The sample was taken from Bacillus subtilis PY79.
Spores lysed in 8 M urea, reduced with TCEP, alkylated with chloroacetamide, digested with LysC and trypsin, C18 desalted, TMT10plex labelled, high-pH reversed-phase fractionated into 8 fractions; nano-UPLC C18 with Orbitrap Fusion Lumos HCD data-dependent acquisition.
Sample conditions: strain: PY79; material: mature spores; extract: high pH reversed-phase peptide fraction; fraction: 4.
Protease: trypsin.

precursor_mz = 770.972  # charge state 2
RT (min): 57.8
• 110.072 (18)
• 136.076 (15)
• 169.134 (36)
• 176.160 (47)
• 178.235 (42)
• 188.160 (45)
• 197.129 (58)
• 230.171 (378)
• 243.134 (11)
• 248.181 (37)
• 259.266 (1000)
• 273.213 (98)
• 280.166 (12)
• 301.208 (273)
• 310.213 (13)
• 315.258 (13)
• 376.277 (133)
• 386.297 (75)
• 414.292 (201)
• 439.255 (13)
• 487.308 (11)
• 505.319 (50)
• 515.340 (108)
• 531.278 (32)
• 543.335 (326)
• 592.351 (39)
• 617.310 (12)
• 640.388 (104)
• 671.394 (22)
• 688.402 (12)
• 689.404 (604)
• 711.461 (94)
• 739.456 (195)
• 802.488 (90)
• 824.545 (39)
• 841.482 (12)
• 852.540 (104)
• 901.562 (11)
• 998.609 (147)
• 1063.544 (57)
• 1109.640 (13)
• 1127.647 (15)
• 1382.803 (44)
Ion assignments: 376.277 = y1, 505.319 = y2, 592.351 = y3, 689.404 = y4, 802.488 = y5, 901.562 = y6, 998.609 = y7, 1127.647 = y8, 301.208 = b1, 414.292 = b2, 543.335 = b3, 640.388 = b4, 739.456 = b5, 852.540 = b6, 487.308 = y2-H2O, 671.394 = y4-H2O, 1109.640 = y8-H2O, 273.213 = a1, 386.297 = a2, 515.340 = a3, 711.461 = a5, 824.545 = a6, 169.134 = internal PV-CO, 197.129 = internal PV, 243.134 = internal LE, 310.213 = internal PVI, 439.255 = internal LEPV, 230.171 = cleaved tag
Candidate peptides:
1) (+229.16)-ALEPVIPSEK(+229.16)	confident, 99%
PTMs: a TMT 6/10/11-plex tag on the N-terminus and a TMT 6/10/11-plex tag on K10 | Cleavages seen: 9 of 9 | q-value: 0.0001 | Protein: Polyribonucleotide nucleotidyltransferase (pnp, P50849) | Position in protein: 411-420 | Protein's organism: Bacillus subtilis